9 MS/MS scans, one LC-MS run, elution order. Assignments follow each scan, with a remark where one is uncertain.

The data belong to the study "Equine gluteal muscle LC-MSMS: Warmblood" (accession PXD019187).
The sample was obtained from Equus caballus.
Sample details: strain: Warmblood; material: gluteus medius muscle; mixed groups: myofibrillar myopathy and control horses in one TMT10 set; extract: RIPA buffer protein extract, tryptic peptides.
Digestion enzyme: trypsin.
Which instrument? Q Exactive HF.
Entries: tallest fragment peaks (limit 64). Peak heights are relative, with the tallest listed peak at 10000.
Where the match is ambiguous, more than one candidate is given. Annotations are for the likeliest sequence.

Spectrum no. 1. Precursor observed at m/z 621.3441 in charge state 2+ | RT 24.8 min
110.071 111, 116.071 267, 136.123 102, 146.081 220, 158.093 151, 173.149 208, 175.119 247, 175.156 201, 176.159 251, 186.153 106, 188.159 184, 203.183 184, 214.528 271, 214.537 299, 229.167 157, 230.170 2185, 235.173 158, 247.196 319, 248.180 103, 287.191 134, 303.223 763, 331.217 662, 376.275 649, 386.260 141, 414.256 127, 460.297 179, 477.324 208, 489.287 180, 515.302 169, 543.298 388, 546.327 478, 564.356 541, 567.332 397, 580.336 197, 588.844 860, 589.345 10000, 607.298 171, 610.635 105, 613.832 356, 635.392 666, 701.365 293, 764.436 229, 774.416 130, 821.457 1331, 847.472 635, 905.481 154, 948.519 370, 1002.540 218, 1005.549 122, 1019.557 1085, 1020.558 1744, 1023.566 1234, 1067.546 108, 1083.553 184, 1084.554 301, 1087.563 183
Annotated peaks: 376.28 [y_1], 477.32 [y_2], 564.36 [y_3], 635.39 [y_4], 764.44 [y_5], 331.22 [b_1], 607.30 [b_3], 460.30 [y_2-17], 847.47 [y_6-64], 414.26 [b_2-64], 543.30 [b_3-64], 701.37 [b_5-64], 303.22 [a_1], 589.35 [precursor-64^2+], 230.17 [intact tag]
Plausible peptides: {"(+229.16)-TM(+15.99)EASTK(+229.16)": "90%"}
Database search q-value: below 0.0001

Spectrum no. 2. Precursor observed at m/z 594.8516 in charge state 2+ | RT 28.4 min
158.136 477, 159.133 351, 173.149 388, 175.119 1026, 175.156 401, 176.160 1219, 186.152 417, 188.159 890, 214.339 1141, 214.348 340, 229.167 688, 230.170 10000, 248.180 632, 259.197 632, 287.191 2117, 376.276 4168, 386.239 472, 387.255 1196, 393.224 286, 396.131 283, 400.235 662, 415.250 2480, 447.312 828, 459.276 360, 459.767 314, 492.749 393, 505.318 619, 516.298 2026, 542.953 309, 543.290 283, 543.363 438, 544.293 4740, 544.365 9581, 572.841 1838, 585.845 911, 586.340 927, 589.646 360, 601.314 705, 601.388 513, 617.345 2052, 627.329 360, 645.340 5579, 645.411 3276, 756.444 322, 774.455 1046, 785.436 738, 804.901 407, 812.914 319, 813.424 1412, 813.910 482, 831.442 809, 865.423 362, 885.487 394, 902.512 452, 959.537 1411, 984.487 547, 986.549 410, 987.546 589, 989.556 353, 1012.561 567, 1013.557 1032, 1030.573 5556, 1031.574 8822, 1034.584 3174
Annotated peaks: 376.28 [y_1], 447.31 [y_2], 544.37 [y_3], 645.41 [y_4], 774.46 [y_5], 902.51 [y_6], 287.19 [b_1], 415.25 [b_2], 544.29 [b_3], 645.34 [b_4], 813.42 [b_6], 756.44 [y_5-18], 885.49 [y_6-17], 627.33 [b_4-18], 259.20 [a_1], 387.26 [a_2], 516.30 [a_3], 617.35 [a_4], 785.44 [a_6], 585.85 [precursor-18^2+], 586.34 [precursor-17^2+], 230.17 [intact tag]
Plausible peptides: {"(+229.16)-GQETPAK(+229.16)": "99%"}
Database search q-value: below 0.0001
From protein: Starch-binding domain-containing protein 1 (STBD1, A0A9L0RI06)
Species: Equus caballus

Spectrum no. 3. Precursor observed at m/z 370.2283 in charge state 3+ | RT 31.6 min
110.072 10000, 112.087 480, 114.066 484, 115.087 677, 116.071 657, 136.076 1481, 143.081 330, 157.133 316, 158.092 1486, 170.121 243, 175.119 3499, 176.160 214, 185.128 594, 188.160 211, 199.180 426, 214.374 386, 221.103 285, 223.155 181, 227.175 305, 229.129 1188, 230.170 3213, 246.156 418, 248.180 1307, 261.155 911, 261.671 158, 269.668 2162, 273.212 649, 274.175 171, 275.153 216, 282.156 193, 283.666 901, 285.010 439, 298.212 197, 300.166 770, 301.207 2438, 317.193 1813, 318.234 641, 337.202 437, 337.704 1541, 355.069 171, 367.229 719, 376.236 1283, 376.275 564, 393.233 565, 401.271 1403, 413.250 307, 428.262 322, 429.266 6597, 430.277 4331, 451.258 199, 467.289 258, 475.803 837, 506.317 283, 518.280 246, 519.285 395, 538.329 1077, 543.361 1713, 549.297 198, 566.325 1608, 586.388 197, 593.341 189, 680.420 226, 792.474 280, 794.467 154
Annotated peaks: 175.12 [y_1], 246.16 [y_2], 317.19 [y_3], 430.28 [y_4], 543.36 [y_5], 680.42 [y_6], 301.21 [b_1], 429.27 [b_2], 566.33 [b_3], 283.67 [b_3^2+], 158.09 [y_1-17], 229.13 [y_2-17], 300.17 [y_3-17], 413.25 [y_4-17], 549.30 [b_3-17], 275.15 [b_3-17^2+], 273.21 [a_1], 401.27 [a_2], 538.33 [a_3], 115.09 [AA-28 internal], 143.08 [AA internal], 157.13 [LA-28 internal], 185.13 [LA internal], 199.18 [LL-28 internal], 227.18 [LL internal], 298.21 [LLA internal], 110.07 [immonium H], 112.09 [immonium R-17], 230.17 [intact tag]
Plausible peptides: {"(+229.16)-AQHLLAAR": "99%"}
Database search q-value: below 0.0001
From protein: Spectrin beta chain (SPTB, A0A3Q2HTV6)
Species: Equus caballus

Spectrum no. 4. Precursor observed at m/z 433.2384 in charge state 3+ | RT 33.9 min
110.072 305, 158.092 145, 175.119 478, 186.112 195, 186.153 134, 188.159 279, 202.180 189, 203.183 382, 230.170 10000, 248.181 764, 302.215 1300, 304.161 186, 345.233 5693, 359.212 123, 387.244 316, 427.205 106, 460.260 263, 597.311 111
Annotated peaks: 175.12 [y_1], 427.21 [y_3], 597.31 [y_5], 359.21 [b_1], 460.26 [b_2], 158.09 [y_1-17], 110.07 [immonium H], 230.17 [intact tag]
Plausible peptides: {"(+229.16)-ETLQGLHDR": "90%"}
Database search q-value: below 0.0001
From protein: Carnosine synthase 1 (CARNS1, A0A5F5PTY9)
Species: Equus caballus

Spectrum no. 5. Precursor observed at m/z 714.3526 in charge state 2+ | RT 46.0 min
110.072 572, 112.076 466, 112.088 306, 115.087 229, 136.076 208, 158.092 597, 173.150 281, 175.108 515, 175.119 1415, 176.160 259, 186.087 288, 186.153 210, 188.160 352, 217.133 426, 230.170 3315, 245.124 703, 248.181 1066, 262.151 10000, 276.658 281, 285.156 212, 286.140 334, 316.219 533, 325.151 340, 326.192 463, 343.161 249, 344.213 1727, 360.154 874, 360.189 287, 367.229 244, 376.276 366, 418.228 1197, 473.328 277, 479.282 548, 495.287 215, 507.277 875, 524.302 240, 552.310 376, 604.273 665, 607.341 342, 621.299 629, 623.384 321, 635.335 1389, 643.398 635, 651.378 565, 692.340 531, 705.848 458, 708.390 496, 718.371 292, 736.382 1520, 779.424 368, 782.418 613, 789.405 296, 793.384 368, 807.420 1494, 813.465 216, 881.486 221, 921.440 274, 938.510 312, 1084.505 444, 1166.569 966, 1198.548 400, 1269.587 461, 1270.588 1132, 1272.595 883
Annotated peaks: 175.12 [y_1], 262.15 [y_2], 736.38 [y_6], 793.38 [y_7], 692.34 [b_6], 1166.57 [b_10], 158.09 [y_1-17], 245.12 [y_2-17], 718.37 [y_6-18], 360.19 [y_6-17^2+], 705.85 [precursor-17^2+], 112.09 [immonium R-17], 136.08 [immonium Y]
Plausible peptides: {"(+42.01)-MYRAAGFGNRSR": "65%", "(+229.16)-DIM(+15.99)STESMIR": "5%"}
Another sequence also explains some of the peaks.

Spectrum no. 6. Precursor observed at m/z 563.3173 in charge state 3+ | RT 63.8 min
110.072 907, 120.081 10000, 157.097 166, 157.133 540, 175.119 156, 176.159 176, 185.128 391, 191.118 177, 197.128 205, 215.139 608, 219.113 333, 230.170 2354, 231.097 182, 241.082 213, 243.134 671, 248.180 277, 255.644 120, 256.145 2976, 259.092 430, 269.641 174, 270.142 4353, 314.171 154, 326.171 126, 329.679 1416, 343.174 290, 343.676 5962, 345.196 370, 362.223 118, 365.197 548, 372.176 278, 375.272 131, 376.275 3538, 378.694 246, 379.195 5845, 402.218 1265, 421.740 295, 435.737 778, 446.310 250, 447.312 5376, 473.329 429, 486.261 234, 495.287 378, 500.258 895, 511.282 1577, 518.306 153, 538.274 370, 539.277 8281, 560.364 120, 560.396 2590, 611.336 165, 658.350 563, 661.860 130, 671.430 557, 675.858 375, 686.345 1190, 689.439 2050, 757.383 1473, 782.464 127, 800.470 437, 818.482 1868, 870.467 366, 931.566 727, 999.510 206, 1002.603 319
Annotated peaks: 376.28 [y_1], 447.31 [y_2], 560.40 [y_3], 689.44 [y_4], 818.48 [y_5], 931.57 [y_6], 1002.60 [y_7], 345.20 [b_1], 402.22 [b_2], 539.28 [b_3], 270.14 [b_3^2+], 686.35 [b_4], 343.68 [b_4^2+], 757.38 [b_5], 379.20 [b_5^2+], 870.47 [b_6], 435.74 [b_6^2+], 999.51 [b_7], 500.26 [b_7^2+], 671.43 [y_4-18], 800.47 [y_5-18], 511.28 [a_3], 658.35 [a_4], 157.13 [AL-28 internal], 185.13 [AL internal], 191.12 [FA-28 internal], 215.14 [LE-28 internal], 219.11 [FA internal], 231.10 [EE-28 internal], 241.08 [EE-18 internal], 243.13 [LE internal], 259.09 [EE internal], 314.17 [ALE internal], 372.18 [LEE internal], 110.07 [immonium H], 120.08 [immonium F], 230.17 [intact tag]
Plausible peptides: {"(+229.16)-DGHFALEELAK(+229.16)": "99%"}
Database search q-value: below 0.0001
From protein: Uroporphyrinogen decarboxylase (UROD, A0A3Q2I0X0)
Species: Equus caballus

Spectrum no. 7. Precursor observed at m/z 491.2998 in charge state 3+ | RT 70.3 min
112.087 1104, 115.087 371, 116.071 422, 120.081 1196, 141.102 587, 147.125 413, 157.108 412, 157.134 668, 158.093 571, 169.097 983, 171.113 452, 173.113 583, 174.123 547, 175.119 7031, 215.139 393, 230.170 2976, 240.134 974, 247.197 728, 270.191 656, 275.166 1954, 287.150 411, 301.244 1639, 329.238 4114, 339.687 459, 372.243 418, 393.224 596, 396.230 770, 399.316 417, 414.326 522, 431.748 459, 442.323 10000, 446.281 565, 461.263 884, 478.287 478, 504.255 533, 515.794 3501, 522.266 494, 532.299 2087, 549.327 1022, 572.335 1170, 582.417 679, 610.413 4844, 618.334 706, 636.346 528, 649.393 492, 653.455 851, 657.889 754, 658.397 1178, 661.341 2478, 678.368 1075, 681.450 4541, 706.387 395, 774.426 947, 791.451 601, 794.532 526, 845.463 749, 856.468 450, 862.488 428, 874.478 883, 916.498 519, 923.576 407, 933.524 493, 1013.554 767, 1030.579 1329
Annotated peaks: 175.12 [y_1], 478.29 [y_3], 549.33 [y_4], 275.17 [y_4^2+], 678.37 [y_5], 339.69 [y_5^2+], 791.45 [y_6], 396.23 [y_6^2+], 862.49 [y_7], 431.75 [y_7^2+], 933.52 [y_8], 1030.58 [y_9], 515.79 [y_9^2+], 572.34 [y_10^2+], 329.24 [b_1], 442.32 [b_2], 610.41 [b_4], 681.45 [b_5], 794.53 [b_6], 923.58 [b_7], 649.39 [b_10^2+], 157.11 [y_1-18], 158.09 [y_1-17], 461.26 [y_3-17], 532.30 [y_4-17], 661.34 [y_5-17], 774.43 [y_6-17], 845.46 [y_7-17], 916.50 [y_8-17], 1013.55 [y_9-17], 301.24 [a_1], 414.33 [a_2], 582.42 [a_4], 653.46 [a_5], 141.10 [PA-28 internal], 169.10 [PA internal], 240.13 [PAA internal], 504.26 [EAFR internal], 112.09 [immonium R-17], 120.08 [immonium F], 230.17 [intact tag]
Plausible peptides: {"(+229.16)-VIPAALEAFRR": "99%"}
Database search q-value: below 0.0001
From protein: Haloacid dehalogenase-like hydrolase domain-containing 5 (HDHD5, A0A5F5PVW1)
Species: Equus caballus

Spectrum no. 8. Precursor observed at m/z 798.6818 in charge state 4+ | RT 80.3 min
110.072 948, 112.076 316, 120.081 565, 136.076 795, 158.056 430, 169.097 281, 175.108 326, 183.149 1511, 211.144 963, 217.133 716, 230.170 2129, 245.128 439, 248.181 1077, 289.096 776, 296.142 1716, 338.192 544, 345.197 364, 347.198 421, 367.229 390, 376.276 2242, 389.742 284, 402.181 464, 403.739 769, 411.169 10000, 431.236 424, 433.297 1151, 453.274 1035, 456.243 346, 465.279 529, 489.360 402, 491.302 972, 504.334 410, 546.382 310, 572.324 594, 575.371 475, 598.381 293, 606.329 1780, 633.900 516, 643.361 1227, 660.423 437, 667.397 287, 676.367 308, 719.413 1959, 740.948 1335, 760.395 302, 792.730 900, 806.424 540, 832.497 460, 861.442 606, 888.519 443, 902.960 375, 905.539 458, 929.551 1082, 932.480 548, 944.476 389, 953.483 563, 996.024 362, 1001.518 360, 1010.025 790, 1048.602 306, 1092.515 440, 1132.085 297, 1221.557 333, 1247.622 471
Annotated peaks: 376.28 [y_1], 491.30 [y_2], 606.33 [y_3], 719.41 [y_4], 832.50 [y_5], 929.55 [y_6], 465.28 [y_6^2+], 345.20 [b_1], 572.32 [b_3], 643.36 [b_4], 806.42 [b_5], 1092.52 [b_8], 1221.56 [b_9], 902.96 [b_12^2+], 953.48 [b_13^2+], 1010.03 [b_14^2+], 1132.09 [b_16^2+], 944.48 [b_13-18^2+], 1001.52 [b_14-17^2+], 120.08 [immonium F], 136.08 [immonium Y], 230.17 [intact tag]
Plausible peptides: {"(+229.16)-DINAYNGDEPK(+229.16)ETLPFPIIDDK(+229.16)": "99%"}
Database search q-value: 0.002

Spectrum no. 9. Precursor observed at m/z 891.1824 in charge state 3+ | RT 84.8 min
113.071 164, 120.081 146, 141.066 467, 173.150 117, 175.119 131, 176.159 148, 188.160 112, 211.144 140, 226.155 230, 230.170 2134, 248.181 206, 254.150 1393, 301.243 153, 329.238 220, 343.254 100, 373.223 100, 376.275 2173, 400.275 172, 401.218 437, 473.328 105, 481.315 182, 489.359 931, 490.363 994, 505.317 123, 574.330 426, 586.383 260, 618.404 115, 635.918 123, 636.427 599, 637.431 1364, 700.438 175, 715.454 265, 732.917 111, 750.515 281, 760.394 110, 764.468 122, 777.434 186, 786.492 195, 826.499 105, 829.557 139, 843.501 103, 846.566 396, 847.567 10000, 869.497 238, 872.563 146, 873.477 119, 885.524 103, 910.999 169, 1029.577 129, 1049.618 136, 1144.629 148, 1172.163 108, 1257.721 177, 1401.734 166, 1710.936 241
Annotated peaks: 175.12 [y_1], 574.33 [y_5], 760.39 [y_7], 873.48 [y_8], 1144.63 [y_11], 1401.73 [y_13], 1710.94 [y_16], 1172.16 [y_20^2+], 329.24 [b_1], 400.28 [b_2], 481.32 [b_5^2+], 586.38 [b_7^2+], 635.92 [b_8^2+], 700.44 [b_9^2+], 764.47 [b_10^2+], 843.50 [b_12^2+], 1049.62 [b_16^2+], 301.24 [a_1], 120.08 [immonium F], 230.17 [intact tag]
Plausible peptides: {"(+229.16)-VAFGK(+229.16)PLVEQGTLLADIAQSR": "90%"}
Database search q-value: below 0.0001
From protein: Acyl-CoA dehydrogenase family member 10 (ACAD10, A0A3Q2I7J0)
Species: Equus caballus